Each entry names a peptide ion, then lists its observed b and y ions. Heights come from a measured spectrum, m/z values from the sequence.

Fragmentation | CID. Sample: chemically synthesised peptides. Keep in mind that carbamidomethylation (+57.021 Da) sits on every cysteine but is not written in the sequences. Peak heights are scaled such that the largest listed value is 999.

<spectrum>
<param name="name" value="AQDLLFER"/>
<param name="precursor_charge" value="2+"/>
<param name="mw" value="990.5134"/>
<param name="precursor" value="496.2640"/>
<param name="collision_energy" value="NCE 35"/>
<mzs>175.119 200.103 304.162 315.130 396.716 428.214 451.230 460.745 541.298 564.314 677.398 688.366 792.425 817.409</mzs>
<intensities>40 220 90 170 10 170 480 80 170 370 220 70 999 40</intensities>
<ann>"y1" "b2" "y2" "b3" "y6++" "b4" "y3" "y7++" "b5" "y4" "y5" "b6" "y6" "b7"</ann>
</spectrum>

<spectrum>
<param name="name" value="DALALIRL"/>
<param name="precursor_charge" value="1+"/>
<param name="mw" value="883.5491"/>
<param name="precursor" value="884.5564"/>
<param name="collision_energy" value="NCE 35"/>
<mzs>300.155 371.193 401.287 484.277 514.371 585.408 597.361 698.492 753.462 769.529</mzs>
<intensities>30 80 10 110 20 10 40 30 270 999</intensities>
<ann>"b3" "b4" "y3" "b5" "y4" "y5" "b6" "y6" "b7" "y7"</ann>
</spectrum>

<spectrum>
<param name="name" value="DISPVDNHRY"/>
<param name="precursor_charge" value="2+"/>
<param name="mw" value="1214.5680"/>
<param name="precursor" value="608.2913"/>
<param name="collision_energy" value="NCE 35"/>
<mzs>229.118 316.150 338.182 402.193 413.203 450.720 475.241 494.236 512.271 517.754 550.778 589.284 627.298 704.311 803.379 878.400 900.432 987.464</mzs>
<intensities>50 50 40 30 30 869 40 999 10 80 380 130 10 120 40 20 250 90</intensities>
<ann>"b2" "b3" "y2" "y6++" "b4" "y7++" "y3" "y8++" "b5" "b9++" "y9++" "y4" "b6" "y5" "y6" "b8" "y7" "y8"</ann>
</spectrum>

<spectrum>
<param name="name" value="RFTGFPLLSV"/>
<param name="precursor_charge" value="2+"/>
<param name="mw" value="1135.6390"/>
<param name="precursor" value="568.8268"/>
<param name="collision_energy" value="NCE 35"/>
<mzs>205.118 318.202 405.224 410.229 431.286 462.246 466.771 510.287 528.339 609.314 675.408 706.367 732.429 819.451 932.535 1019.567</mzs>
<intensities>190 70 20 60 10 10 480 999 340 320 10 20 10 270 649 60</intensities>
<ann>"y2" "y3" "b3" "b7++" "y4" "b4" "b8++" "b9++" "y5" "b5" "y6" "b6" "y7" "b7" "b8" "b9"</ann>
</spectrum>

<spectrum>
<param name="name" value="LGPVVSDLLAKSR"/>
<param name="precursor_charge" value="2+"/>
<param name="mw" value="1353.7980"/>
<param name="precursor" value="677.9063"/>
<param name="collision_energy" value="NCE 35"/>
<mzs>262.151 268.166 367.234 390.246 401.743 445.259 461.283 466.302 494.793 544.327 547.334 553.334 574.367 590.850 592.854 621.364 668.361 687.451 781.445 802.478 889.510 894.529 965.567 988.579 1087.647 1093.662 1180.694 1184.700</mzs>
<intensities>60 30 90 120 10 20 190 110 130 30 10 40 160 170 789 400 110 270 40 200 999 80 110 549 60 20 30 20</intensities>
<ann>"y2" "b3" "b4" "y3" "y7++" "y8++" "y4" "b5" "y9++" "y10++" "b11++" "b6" "y5" "b12++" "y11++" "y12++" "b7" "y6" "b8" "y7" "y8" "b9" "b10" "y9" "y10" "b11" "b12" "y11"</ann>
</spectrum>

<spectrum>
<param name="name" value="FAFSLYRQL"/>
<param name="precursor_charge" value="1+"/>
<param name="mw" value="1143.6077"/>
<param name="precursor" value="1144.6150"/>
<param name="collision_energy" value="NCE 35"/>
<mzs>416.262 453.213 566.297 579.325 692.409 729.361 779.441 885.462 997.547 1013.520</mzs>
<intensities>70 90 70 140 50 70 110 999 60 569</intensities>
<ann>"y3" "b4" "b5" "y4" "y5" "b6" "y6" "b7" "y8" "b8"</ann>
</spectrum>